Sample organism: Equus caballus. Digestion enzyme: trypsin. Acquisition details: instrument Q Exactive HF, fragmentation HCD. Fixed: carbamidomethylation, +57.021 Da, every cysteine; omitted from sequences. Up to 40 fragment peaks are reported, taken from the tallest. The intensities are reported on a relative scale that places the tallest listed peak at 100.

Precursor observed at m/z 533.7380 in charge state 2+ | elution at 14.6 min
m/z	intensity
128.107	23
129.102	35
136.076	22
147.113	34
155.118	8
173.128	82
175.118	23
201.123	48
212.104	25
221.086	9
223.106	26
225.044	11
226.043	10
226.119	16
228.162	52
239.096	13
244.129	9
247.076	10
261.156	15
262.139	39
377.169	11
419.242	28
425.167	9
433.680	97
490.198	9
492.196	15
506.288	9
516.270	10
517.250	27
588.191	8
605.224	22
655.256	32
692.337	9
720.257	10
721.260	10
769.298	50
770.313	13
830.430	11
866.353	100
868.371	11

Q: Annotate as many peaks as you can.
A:
147.11,y_1
262.14,y_2
377.17,y_3
492.20,y_4
655.26,y_5
769.30,y_6
866.35,y_7
433.68,y_7 2+
201.12,b_2
129.10,y_1-H2O
244.13,y_2-H2O
425.17,y_7-NH3 2+
173.13,a_2
212.10,int. PN
605.22,int. PNYDD
136.08,Imm-Y

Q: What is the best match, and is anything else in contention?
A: VTPNYDDDK - 0.99